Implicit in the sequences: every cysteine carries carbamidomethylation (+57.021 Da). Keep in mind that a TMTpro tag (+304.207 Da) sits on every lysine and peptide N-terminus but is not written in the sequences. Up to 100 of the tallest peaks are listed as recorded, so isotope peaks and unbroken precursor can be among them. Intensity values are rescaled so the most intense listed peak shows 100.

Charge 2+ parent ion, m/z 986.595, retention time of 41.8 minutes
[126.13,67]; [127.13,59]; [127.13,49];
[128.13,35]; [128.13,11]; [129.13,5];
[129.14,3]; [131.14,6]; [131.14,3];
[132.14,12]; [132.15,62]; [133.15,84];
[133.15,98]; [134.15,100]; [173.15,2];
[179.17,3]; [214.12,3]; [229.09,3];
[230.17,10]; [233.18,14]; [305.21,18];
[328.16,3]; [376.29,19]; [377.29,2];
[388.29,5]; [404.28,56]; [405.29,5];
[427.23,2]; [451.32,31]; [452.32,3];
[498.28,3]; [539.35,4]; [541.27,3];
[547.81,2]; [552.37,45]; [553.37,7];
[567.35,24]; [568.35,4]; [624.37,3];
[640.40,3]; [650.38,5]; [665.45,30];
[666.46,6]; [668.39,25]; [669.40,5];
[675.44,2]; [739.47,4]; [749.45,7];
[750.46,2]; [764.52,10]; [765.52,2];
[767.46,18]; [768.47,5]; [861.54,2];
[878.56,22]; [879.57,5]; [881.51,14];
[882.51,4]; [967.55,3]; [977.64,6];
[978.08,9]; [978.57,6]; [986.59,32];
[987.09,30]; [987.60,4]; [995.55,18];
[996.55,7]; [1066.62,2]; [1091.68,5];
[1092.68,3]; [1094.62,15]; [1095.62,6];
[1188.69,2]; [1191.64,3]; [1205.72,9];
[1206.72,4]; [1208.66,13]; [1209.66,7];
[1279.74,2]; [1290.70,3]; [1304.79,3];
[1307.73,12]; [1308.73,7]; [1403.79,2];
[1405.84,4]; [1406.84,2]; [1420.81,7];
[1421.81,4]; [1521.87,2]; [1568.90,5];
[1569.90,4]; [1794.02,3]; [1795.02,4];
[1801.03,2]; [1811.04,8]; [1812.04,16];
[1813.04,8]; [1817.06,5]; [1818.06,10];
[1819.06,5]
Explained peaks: y(1)+ +K = 451.32 | y(2)+ +T = 552.37 | y(3)+ +I = 665.45 | y(4)+ +V = 764.52 | y(5)+ +N = 878.56 | y(6)+ +V = 977.64 | y(7)+ +N = 1091.68 | y(8)+ +N = 1205.72 | y(9)+ +V = 1304.79 | y(10)+ +T = 1405.84 | y(11)+ +Y = 1568.90 | b(1)+ +V = 404.28 | b(2)+ +Y = 567.35 | b(3)+ +T = 668.39 | b(4)+ +V = 767.46 | b(5)+ +N = 881.51 | b(6)+ +N = 995.55 | b(7)+ +V = 1094.62 | b(8)+ +N = 1208.66 | b(9)+ +V = 1307.73 | b(10)+ +I = 1420.81 | b(11)+ +T = 1521.87 | y(5)-NH3+ = 861.54 | y(8)-NH3+ = 1188.69 | b(3)-H2O+ = 650.38 | b(4)-H2O+ = 749.45 | b(8)-NH3+ = 1191.64 | b(9)-NH3+ = 1290.70 | b(10)-NH3+ = 1403.79 | a(1)+ = 376.29 | a(2)+ = 539.35 | a(3)+ = 640.40 | a(4)+ = 739.47 | a(6)+ = 967.55 | a(7)+ = 1066.62 | a(9)+ = 1279.74 | prec-NH3++ = 978.08 | prec++ = 986.59 | int. VN = 214.12 | int. NN = 229.09 | int. VNN = 328.16 | int. VNNV = 427.23 | whole tag = 305.21 | tag reporter = 126.13 | tag reporter = 127.13 | tag reporter = 127.13 | tag reporter = 128.13 | tag reporter = 128.13 | tag reporter = 129.13 | tag reporter = 129.14 | tag reporter = 131.14 | tag reporter = 131.14 | tag reporter = 132.14 | tag reporter = 132.15 | tag reporter = 133.15 | tag reporter = 133.15 | tag reporter = 134.15 | a(1)+ isotope = 377.29 | b(1)+ isotope = 405.29 | y(1)+ isotope = 452.32 | y(2)+ isotope = 553.37 | b(2)+ isotope = 568.35 | y(3)+ isotope = 666.46 | b(3)+ isotope = 669.40 | b(4)-H2O+ isotope = 750.46 | y(4)+ isotope = 765.52 | b(4)+ isotope = 768.47 | y(5)+ isotope = 879.57 | b(5)+ isotope = 882.51 | prec-NH3++ isotope = 978.57 | prec++ isotope = 987.09 | prec++ 2nd isotope = 987.60 | b(6)+ isotope = 996.55 | y(7)+ isotope = 1092.68 | b(7)+ isotope = 1095.62 | y(8)+ isotope = 1206.72 | b(8)+ isotope = 1209.66 | b(9)+ isotope = 1308.73 | y(10)+ isotope = 1406.84 | b(10)+ isotope = 1421.81 | y(11)+ isotope = 1569.90
Peptide call: VYTVNNVNVITK, 99%
Mods: only the fixed ones; Calculated monoisotopic mass: 1971.1650 Da; Intensity explained: 92%; Bond coverage: 11 of 11; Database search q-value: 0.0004; From protein: Ankyrin repeat domain-containing protein 13A (ANKRD13A, Q8IZ07); Residues: 268-279; Protein's organism: Homo sapiens; Precursor neutral mass: 1971.175 Da

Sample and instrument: The sample was obtained from Homo sapiens. The sample: material: cells; health: childhood B cell precursor acute lymphoblastic leukemia; extract: soluble protein after heat treatment; fraction: 56. The protein sample was treated with trypsin for digestion. The spectra come from Q Exactive HF, and fragmentation was by HCD.